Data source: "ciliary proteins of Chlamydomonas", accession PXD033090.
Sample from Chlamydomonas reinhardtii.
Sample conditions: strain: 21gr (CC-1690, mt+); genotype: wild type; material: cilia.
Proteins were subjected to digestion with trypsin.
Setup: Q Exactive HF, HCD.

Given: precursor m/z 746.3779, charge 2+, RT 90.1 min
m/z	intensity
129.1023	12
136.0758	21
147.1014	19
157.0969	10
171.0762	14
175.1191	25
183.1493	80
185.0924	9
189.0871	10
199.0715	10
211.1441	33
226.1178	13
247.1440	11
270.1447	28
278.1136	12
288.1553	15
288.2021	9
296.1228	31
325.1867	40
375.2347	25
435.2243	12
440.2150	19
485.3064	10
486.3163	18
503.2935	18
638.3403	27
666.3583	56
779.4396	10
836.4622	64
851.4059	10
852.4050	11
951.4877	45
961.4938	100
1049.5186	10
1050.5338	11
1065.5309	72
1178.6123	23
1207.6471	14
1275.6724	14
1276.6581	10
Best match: ESPLNDGIYQSIR - firm, 99%
Mods: none
Mass error: +3.2 ppm
Intensity explained: 67%
From protein: Trichohyalin-plectin-homology domain-containing protein (CHLRE_14g629200v5, A8IUX7)
Position in protein: 32-44
Organism: Chlamydomonas reinhardtii
Measured neutral mass: 1490.741 Da
Stretches of unproven order: E1-S2
Labelled peaks: [(183.15, "internal PL-28"), (1065.53, "y9"), (836.46, "y7"), (666.36, "y5"), (951.49, "y8"), (325.19, "internal PLN"), (211.14, "internal PL"), (296.12, "b3-18"), (638.34, "y11^2"), (175.12, "y1"), (375.23, "y3"), (1178.61, "y10"), (136.08, "Y immonium"), (440.22, "internal PLND"), (503.29, "y4"), (1275.67, "y11"), (189.09, "a2"), (199.07, "b2-18"), (779.44, "y6"), (157.10, "internal SP-28"), (185.09, "internal SP"), (288.20, "y2")]